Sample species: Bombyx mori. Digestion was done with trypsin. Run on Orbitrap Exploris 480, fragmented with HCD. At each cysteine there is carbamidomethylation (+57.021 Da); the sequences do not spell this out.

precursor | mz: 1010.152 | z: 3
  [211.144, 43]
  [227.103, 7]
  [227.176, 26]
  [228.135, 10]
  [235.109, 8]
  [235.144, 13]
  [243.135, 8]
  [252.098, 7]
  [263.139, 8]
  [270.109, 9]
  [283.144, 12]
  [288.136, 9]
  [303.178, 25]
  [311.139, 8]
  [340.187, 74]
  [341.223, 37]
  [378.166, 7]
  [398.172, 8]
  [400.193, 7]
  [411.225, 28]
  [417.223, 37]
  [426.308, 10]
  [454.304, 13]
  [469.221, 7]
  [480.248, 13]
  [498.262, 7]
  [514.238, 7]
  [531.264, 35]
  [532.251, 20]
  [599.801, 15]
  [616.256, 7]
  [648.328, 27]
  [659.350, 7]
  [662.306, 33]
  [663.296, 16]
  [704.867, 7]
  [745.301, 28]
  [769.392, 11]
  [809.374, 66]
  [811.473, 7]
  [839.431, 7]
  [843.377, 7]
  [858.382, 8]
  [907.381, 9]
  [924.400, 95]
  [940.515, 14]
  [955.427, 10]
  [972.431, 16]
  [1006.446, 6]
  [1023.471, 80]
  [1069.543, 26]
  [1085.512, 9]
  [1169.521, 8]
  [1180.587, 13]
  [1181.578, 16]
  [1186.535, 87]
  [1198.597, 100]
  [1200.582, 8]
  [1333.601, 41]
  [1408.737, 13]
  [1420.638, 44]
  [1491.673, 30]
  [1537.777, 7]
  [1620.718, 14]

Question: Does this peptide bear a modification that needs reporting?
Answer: Modifications to report: none.

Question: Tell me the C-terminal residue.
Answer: Arginine, written R.

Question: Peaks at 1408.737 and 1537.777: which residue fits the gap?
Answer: Spacing 129.040 -> glutamate (E), residue mass 129.043.

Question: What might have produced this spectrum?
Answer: LLNIKNDEEEPLEASFYVDFMNNQR (99%)

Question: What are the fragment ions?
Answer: y_2 303.178 | y_3 417.223 | y_4 531.264 | y_5 662.306 | y_6 809.374 | y_7 924.400 | y_8 1023.471 | y_9 1186.535 | y_10 1333.601 | y_11 1420.638 | y_12 1491.673 | y_13 1620.718 | b_2 227.176 | b_3 341.223 | b_4 454.304 | b_7 811.473 | b_8 940.515 | b_10 1198.597 | b_10²⁺ 599.801 | b_11²⁺ 648.328 | b_12 1408.737 | b_12²⁺ 704.867 | b_13 1537.777 | b_13²⁺ 769.392 | y_3-NH3 400.193 | y_4-NH3 514.238 | y_7-NH3 907.381 | y_8-NH3 1006.446 | b_10-H2O 1180.587 | b_10-NH3 1181.578 | a_4 426.308 | internal PL 211.144 | internal EP 227.103 | internal LN 228.135 | internal SF 235.109 | internal YV-CO 235.144 | internal LE 243.135 | internal YV 263.139 | internal FY-CO 283.144 | internal FY 311.139 | internal EPL 340.187 | internal YVD 378.166 | internal SFY 398.172 | internal PLEA 411.225

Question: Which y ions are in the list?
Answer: y2, y3, y4, y5, y6, y7, y8, y9, y10, y11, y12 and y13.

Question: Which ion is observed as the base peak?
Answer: The signal at m/z 1198.597 corresponds to b_10, namely the first 10 residues (LLNIKNDEEE), charge 1+.